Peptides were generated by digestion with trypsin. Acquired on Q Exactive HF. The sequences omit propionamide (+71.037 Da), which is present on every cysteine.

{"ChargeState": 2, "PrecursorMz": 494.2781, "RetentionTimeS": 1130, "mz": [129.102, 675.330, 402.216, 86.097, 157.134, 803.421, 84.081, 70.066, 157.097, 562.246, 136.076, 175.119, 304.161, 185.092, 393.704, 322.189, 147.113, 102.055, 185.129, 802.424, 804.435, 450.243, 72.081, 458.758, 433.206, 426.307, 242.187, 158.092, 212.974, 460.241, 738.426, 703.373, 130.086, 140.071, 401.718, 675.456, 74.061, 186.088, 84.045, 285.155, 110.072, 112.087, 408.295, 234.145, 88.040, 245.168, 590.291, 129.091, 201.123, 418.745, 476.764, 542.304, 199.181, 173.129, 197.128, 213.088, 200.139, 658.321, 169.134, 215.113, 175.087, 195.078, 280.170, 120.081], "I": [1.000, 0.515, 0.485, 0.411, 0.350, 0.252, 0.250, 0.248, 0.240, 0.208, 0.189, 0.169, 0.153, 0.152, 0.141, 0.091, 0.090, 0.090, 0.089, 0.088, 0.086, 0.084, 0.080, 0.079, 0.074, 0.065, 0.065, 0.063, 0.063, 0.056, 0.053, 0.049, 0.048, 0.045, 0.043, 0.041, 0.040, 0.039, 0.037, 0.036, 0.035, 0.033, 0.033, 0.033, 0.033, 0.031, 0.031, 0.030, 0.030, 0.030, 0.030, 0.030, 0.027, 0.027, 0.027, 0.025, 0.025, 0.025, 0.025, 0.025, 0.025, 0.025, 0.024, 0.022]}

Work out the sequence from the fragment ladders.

The neutral mass calculated from the precursor m/z 494.2781 and charge 2+ is 986.542 Da.

Start at 19.018 (water plus a proton) and follow the y series from the C-terminus:
y1 175.119: +156.101 = R
y2 304.161: +129.042 = E
y3 433.206: +129.045 = E
y4 562.246: +129.040 = E
y5 675.330: +113.084 = L/I
y6 803.421: +128.091 = K
From: last y ion; to: whole peptide (MH+); difference: 184.13 = maybe A + L/I; order not shown

For the b series, read from the N-terminus and start from a proton (1.007):
b2 185.129: +184.122 = maybe A + L/I; order not shown
b4 426.307: +241.178 = maybe K + L/I; order not shown

Putting the steps together: [184.122]KLEEER. This is not a full sequence. I and L are not distinguished.

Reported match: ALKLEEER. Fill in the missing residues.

184.122 Da is AL, whose residues add up to 184.121.
Whole peptide: calculated 986.540 Da, measured 986.542.

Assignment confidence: firm
Fragment assignments:
- imm(E-H2O), 84.045
- imm(K-NH3), 84.081
- imm(L/I), 86.097
- imm(E), 102.055
- imm(R-NH3), 112.087
- a2+, 157.134
- y1-NH3+, 158.092
- y1+, 175.119
- b2+, 185.129
- LK internal, 242.187
- y2+, 304.161
- y6-NH3++, 393.704
- y6++, 402.216
- b4-H2O+, 408.295
- b4+, 426.307
- y3+, 433.206
- y7-NH3++, 450.243
- y7++, 458.758
- y4+, 562.246
- y5+, 675.330
- y6+, 803.421